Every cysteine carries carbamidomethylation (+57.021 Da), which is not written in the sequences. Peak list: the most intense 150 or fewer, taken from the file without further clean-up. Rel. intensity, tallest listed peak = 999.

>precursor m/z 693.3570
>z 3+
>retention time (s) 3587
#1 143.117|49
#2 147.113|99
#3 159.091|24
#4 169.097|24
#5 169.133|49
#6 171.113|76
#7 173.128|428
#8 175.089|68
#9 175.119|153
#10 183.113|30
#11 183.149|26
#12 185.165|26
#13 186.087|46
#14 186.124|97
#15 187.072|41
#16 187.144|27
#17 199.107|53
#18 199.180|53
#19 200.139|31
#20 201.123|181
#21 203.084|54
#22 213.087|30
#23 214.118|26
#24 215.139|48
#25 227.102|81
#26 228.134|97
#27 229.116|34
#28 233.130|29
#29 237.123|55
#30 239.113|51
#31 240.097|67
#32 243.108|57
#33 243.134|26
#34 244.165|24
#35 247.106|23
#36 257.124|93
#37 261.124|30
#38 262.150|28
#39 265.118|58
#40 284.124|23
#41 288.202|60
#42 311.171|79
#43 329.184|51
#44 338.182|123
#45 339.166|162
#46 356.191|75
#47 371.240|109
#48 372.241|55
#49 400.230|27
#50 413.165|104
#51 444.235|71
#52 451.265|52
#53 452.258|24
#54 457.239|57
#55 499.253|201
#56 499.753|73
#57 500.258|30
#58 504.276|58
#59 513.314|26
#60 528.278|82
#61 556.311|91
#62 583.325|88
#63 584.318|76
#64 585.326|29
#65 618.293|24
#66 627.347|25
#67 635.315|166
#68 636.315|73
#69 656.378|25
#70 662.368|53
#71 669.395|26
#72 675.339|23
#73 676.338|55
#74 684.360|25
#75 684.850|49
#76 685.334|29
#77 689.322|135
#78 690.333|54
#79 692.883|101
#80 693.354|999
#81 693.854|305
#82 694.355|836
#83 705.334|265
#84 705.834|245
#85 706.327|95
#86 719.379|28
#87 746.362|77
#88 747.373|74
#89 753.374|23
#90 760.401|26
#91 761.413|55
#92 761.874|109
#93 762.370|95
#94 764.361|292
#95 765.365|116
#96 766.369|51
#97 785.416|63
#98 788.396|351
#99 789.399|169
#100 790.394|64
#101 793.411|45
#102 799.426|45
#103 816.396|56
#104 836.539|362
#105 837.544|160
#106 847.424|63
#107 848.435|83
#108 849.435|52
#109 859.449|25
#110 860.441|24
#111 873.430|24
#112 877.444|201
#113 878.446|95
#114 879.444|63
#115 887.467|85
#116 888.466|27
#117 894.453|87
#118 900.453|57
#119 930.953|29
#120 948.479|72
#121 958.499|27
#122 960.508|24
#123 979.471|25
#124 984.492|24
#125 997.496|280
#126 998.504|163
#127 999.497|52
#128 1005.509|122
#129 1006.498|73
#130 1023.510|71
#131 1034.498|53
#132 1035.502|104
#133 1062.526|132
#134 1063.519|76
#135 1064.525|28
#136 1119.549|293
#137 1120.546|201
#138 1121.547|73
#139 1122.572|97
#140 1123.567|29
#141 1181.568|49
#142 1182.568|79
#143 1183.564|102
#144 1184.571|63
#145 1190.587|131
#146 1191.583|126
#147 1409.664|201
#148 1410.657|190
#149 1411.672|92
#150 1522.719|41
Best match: TVQQVLPEGEPDEFSFKK, 90%
Chemical formula: C94H144N22O31 | Calculated monoisotopic mass: 2077.0368 Da | Error: +6.0 ppm | Matched intensity: 33% | Cleavages seen: 11 of 17 | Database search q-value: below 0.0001 | Neutral mass: 2077.049 Da
Marked peaks: y1 at 147.113, y5 at 656.378, y6 at 785.416, y7 at 900.453, y8 at 997.496, y8^2 at 499.253, y10 at 1183.564, y12 at 1409.664, y12^2 at 705.334, y13 at 1522.719, y13^2 at 761.874, b2 at 201.123, b3 at 329.184, b4 at 457.239, b5 at 556.311, b6 at 669.395, y8-H2O at 979.471, y13-NH3^2 at 753.374, y16-NH3^2 at 930.953, b2-H2O at 183.113, b3-H2O at 311.171, a2 at 173.128, precursor^3 at 693.354, internal-PEG at 284.124, internal-VQQ at 356.191, internal-PEGE at 413.165, y8^2 M+1 at 499.753, y8^2 M+2 at 500.258, y12^2 M+1 at 705.834, y13^2 M+1 at 762.370, y8 M+1 at 998.504, y10 M+1 at 1184.571, y12 M+1 at 1410.657, y12 M+2 at 1411.672
Probably co-isolated: M(ox)IKNDAVVAGGGAIEMELSR/3 at m/z 693.02, with y1 at 175.119, y2 at 262.150, y4 at 504.276, b5 at 618.293, y5 at 635.315, y6 at 764.361, b7 at 788.396, y7 at 877.444, b8 at 887.467, y8 at 948.479, b9 at 958.499, y9 at 1005.509, y10 at 1062.526, y11 at 1119.549, y12 at 1190.587

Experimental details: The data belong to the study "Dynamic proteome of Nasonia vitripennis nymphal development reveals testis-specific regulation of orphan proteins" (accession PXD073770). Derived from Nasonia vitripennis. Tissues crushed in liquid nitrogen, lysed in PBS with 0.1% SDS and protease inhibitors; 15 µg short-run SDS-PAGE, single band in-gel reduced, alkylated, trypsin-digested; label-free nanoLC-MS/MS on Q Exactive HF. The digesting enzyme was trypsin. Analysis was carried out on Q Exactive HF.